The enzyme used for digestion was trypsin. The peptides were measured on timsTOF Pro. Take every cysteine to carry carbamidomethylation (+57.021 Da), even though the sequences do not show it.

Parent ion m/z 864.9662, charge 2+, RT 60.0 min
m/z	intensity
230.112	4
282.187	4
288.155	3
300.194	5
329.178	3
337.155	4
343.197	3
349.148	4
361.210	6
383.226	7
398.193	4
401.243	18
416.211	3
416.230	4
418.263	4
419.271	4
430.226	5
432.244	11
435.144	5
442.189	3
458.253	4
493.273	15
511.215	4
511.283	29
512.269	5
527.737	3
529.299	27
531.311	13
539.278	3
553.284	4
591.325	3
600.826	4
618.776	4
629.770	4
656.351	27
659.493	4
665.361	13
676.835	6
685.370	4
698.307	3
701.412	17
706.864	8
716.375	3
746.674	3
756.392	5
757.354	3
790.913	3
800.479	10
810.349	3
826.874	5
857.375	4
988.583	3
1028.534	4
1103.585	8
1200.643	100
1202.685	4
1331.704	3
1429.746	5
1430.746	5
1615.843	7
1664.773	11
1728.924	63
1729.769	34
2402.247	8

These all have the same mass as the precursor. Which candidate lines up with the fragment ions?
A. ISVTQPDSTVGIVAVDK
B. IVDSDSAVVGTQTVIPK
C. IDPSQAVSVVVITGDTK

Candidate A. How many b and y ions match? 15 for A, 1 for B and 1 for C.

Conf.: 0.99
Annotated peaks:
| m/z | ion |
|---|---|
| 230.112 | TQ internal |
| 288.155 | SVT internal |
| 300.194 | b3 |
| 343.197 | y3-H2O |
| 361.210 | y3 |
| 383.226 | b4-H2O |
| 401.243 | b4 |
| 416.211 | SVTQ internal |
| 432.244 | y4 |
| 442.189 | TQPD internal |
| 511.283 | b5-H2O |
| 512.269 | b5-NH3 |
| 529.299 | b5 |
| 531.311 | y5 |
| 600.826 | y12(2+) |
| 656.351 | y13-NH3(2+) |
| 701.412 | y7 |
| 706.864 | y14-NH3(2+) |
| 756.392 | y15-NH3(2+) |
| 800.479 | y8 |
| 988.583 | y10 |
| 1028.534 | b10 |
| 1103.585 | y11 |
| 1200.643 | y12 |
| 1429.746 | y14 |
| 1430.746 | y14 iso1 |
| 1615.843 | y16 |
| 1728.924 | precursor |